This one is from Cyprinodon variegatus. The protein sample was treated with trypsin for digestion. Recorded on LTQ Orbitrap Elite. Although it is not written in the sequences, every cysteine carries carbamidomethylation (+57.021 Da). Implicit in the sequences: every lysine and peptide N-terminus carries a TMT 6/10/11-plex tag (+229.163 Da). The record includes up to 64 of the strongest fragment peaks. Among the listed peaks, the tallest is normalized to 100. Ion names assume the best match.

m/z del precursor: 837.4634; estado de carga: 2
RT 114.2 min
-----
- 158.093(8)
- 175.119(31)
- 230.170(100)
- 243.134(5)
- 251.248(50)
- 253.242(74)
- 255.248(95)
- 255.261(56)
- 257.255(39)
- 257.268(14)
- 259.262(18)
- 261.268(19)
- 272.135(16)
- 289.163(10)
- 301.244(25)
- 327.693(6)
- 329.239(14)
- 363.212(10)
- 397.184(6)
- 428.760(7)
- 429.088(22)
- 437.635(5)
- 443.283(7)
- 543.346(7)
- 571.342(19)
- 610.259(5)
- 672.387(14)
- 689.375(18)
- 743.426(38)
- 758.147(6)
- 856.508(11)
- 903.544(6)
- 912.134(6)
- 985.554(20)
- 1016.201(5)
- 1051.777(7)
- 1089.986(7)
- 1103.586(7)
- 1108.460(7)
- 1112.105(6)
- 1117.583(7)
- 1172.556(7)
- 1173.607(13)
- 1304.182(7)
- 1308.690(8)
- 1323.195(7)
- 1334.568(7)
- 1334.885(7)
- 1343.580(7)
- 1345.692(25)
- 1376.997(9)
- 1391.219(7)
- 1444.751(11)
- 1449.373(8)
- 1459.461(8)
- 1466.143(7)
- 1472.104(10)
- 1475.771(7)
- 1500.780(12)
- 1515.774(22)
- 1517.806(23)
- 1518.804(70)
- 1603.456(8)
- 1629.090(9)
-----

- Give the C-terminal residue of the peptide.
  R = arginine.

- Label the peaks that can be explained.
  175.119 y1+ +R | 289.163 y2+ +N | 689.375 y6+ | 1103.586 y10+ | 1345.692 y13+ +GGQ | 329.239 b1+ +V | 443.283 b3+ +GG | 571.342 b4+ +Q | 672.387 b5+ +T | 743.426 b6+ +A | 856.508 b7+ +L | 985.554 b8+ +E | 1173.607 b10+ +MG | 158.093 y1-NH3+ | 272.135 y2-NH3+ | 301.244 a1+ | 543.346 a4+ | 230.170 whole tag

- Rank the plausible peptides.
  VGGQTALEMGLVNR
Probability: 99%

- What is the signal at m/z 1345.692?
  m/z 1345.692 is identified as y13+, representing the last 13 residues (GGQTALEMGLVNR), charge 1+.

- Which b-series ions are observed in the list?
  b1, b3, b4, b5, b6, b7, b8 and b10.